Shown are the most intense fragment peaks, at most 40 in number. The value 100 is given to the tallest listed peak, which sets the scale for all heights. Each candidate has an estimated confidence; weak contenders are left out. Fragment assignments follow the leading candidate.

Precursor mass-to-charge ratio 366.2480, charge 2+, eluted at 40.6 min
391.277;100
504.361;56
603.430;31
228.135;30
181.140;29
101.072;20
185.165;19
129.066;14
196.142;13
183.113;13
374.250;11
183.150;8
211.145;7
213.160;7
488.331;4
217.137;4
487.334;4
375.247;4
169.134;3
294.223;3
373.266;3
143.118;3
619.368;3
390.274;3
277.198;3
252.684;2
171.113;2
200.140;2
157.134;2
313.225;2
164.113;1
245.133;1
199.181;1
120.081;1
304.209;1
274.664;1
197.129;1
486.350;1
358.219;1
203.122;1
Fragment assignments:
ion	m/z
y_1 +R[+6.0201]	181.14
y_2 +I	294.22
y_3 +P	391.28
y_4 +L	504.36
y_4^2+	252.68
y_5 +V	603.43
b_2 +GA	129.07
b_3 +V	228.14
y_1-NH3	164.11
y_2-NH3	277.20
y_3-H2O	373.27
y_3-NH3	374.25
y_4-H2O	486.35
y_4-NH3	487.33
a_2	101.07
a_3	200.14
internal AV-CO	143.12
internal AV	171.11
internal LP-CO	183.15
internal VL-CO	185.17
internal LP	211.15
internal VL	213.16
Candidates:
1. GAVLPIR[+6.0201], confident
Modifications: a heavy SILAC label on R7
Mass error: +2.4 ppm
Bond coverage: 5 of 6
Protein match: S-adenosylmethionine synthase isoform type-2 (MAT2A, P31153)
Species: Homo sapiens

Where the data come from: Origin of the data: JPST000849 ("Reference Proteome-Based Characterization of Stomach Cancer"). Sample origin: Homo sapiens. Conditions of this sample: strain: MKN-74; material: cells; health: stomach cancer; fraction: fraction 7. Proteins were proteolysed with trypsin. Spectra from Q Exactive, fragmentation method HCD.